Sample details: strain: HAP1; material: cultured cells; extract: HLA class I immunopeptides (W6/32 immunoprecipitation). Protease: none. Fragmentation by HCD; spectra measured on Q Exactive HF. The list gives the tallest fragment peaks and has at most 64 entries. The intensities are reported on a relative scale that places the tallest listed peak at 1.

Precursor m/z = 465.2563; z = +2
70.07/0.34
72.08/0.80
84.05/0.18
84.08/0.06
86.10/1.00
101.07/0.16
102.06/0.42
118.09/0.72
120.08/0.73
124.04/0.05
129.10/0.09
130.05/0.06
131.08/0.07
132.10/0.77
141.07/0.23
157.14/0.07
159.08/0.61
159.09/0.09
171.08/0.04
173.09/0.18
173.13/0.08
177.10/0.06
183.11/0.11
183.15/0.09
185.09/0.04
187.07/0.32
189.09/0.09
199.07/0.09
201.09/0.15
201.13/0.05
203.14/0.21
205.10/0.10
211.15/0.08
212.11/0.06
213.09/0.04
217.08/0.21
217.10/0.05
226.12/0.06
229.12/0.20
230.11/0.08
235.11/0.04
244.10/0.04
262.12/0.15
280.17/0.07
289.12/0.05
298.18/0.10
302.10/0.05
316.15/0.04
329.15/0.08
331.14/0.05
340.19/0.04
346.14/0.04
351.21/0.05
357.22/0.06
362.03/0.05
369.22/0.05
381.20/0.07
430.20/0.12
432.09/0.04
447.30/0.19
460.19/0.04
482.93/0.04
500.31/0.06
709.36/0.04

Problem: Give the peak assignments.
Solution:
| m/z | ion |
|---|---|
| 132.10 | y1 |
| 203.14 | y2 |
| 500.31 | y5 |
| 201.09 | b2 |
| 329.15 | b3 |
| 430.20 | b4 |
| 709.36 | b7-H2O |
| 173.09 | a2 |
| 280.17 | int PLS-H2O |
| 298.18 | int PLS |
| 369.22 | int PLSA |
| 70.07 | immonium P |
| 84.05 | immonium E-H2O |
| 86.10 | immonium L/I |
| 101.07 | immonium Q |
| 102.06 | immonium E |

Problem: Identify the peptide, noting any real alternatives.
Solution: AEQTPLSAL
ID confidence: 0.99

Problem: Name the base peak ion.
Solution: The ion observed at m/z 86.10 is immonium L/I. It represents the immonium ion of leucine or isoleucine.

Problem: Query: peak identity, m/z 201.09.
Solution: m/z 201.09 represents b2, namely the first 2 residues (AE), charge 1+.

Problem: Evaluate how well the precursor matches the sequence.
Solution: Calculated m/z: 465.2506; error: +12.3 ppm.

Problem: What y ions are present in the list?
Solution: y1, y2 and y5.